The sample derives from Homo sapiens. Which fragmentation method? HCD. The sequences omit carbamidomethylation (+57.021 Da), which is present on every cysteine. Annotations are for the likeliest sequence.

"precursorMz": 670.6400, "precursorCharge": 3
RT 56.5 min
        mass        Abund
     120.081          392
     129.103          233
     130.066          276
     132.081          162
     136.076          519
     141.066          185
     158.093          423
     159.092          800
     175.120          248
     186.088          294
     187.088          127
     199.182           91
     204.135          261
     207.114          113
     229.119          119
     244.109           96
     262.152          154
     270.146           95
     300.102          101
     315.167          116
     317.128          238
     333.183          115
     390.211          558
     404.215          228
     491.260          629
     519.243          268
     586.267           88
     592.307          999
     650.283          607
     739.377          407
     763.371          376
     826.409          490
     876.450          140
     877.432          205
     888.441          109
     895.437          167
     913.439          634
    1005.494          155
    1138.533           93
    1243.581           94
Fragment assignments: 175.120 [y1]; 262.152 [y2]; 390.211 [y4]; 491.260 [y5]; 592.307 [y6]; 739.377 [y7]; 826.409 [y8]; 913.439 [y9]; 1243.581 [y12]; 186.088 [b2]; 317.128 [b3]; 895.437 [y9-H2O]; 1138.533 [y11-H2O]; 300.102 [b3-NH3]; 586.267 [b6-H2O]; 158.093 [a2]; 244.109 [int. GW]; 120.081 [imm. F]; 136.076 [imm. Y]; 159.092 [imm. W]
Peptide matches:
1. NAMSSLYSGWSSFTTGASR - 99%
Precursor mass error: +1.6 ppm | Matched intensity: 65% | Source protein: ADP-ribosylation factor GTPase-activating protein 1 (ARFGAP1, Q8N6T3) | Protein's organism: Homo sapiens | Residues the ladder does not order: N1-A2, S4-Y7, S8-W10, G16-A17